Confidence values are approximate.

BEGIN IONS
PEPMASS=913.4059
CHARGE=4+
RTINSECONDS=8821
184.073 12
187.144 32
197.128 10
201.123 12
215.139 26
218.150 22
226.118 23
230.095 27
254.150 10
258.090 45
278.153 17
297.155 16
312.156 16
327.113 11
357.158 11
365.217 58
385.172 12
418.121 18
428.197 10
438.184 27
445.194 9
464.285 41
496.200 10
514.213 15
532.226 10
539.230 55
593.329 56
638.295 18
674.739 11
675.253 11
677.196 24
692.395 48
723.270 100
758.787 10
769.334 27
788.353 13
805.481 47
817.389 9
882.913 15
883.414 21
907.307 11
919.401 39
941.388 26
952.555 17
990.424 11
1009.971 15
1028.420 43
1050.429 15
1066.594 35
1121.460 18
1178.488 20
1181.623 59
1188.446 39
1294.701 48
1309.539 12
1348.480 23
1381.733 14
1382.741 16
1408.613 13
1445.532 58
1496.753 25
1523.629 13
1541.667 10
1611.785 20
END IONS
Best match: MPQASFQEMAGMVDKIVATVAPC(+57.02)C(+57.02)SGDMVTC(+57.02)MK, probability 99%
Molecular formula: C150H248N40O49S8; Theoretical neutral mass: 3649.5910 Da; Precursor mass error: +1.0 ppm; Matched intensity: 53%; Bond coverage: 21 of 32; Observed mass: 3649.594 Da; Order not shown by the fragments: M1-Q3, S5-E8, K15-I16, V17-V20, G26-D27, M32-K33
Ion assignments: y2 at 278.153, y3 at 438.184, y4 at 539.230, y5 at 638.295, y6 at 769.334, y6^2 at 385.172, y8 at 941.388, y9 at 1028.420, y10 at 1188.446, y11 at 1348.480, y11^2 at 674.739, y12 at 1445.532, y12^2 at 723.270, y13^2 at 758.787, b3 at 357.158, b4 at 428.197, b8 at 919.401, b9 at 1050.429, b10 at 1121.460, b11 at 1178.488, b12 at 1309.539, b13 at 1408.613, b14 at 1523.629, b16^2 at 882.913, b19-NH3^2 at 1009.971, int(TV) at 201.123, int(PQ) at 226.118, int(PC(+57.02)-CO) at 230.095, int(PC(+57.02)) at 258.090, int(PQA) at 297.155, int(PC(+57.02)C(+57.02)) at 418.121, int(PC(+57.02)C(+57.02)SGD) at 677.196, b16^2 M+1 at 883.414

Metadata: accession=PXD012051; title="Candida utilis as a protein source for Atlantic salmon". The analysed material came from Salmo salar. Plasma diluted to 40 µg protein, in-solution trypsin digestion, ZipTip C18 cleanup; nanoLC on 50 cm Acclaim PepMap C18 coupled to Q Exactive, DDA top-10 HCD, label-free MS1 quantification with MaxQuant. Conditions of this sample: material: blood plasma. The digest was prepared with trypsin. The mass spectrometer was Q Exactive.